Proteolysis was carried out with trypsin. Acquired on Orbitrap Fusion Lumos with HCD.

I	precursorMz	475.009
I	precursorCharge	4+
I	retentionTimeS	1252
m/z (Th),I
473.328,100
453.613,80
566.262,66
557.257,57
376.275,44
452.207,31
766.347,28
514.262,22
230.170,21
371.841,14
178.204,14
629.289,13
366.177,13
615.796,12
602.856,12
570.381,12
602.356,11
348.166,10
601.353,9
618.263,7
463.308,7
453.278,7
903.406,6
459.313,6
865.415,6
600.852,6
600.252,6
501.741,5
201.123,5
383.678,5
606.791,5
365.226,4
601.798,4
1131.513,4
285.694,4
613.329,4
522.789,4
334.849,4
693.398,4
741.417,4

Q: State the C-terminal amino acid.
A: Lysine, i.e. K.

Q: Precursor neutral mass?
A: In daltons, 1896.007, from (m/z − 1.00728) × 4.

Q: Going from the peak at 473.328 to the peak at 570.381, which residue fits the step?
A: With a residue mass of 97.053, proline (P) matches the gap of 97.053.

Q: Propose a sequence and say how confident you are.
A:
1. EVHHDIREDVPPPK[TMT6plex] (prob. 99%)

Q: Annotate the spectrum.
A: 201.123 a2; 230.170 intact tag; 285.694 y3(2+); 348.166 b3-H2O; 366.177 b3; 376.275 y1; 473.328 y2; 514.262 internal-DIRE; 557.257 b9-H2O(2+); 566.262 b9(2+); 570.381 y3; 600.252 b5-H2O; 606.791 b10-H2O(2+); 615.796 b10(2+); 618.263 b5; 1131.513 b9

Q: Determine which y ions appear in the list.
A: y1, y2 and y3.

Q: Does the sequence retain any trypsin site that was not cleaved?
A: Missed cleavages: 1; C-terminal to R7.

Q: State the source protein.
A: Coxsackievirus and adenovirus receptor homolog (Cxadr, P97792), residues 272 to 285.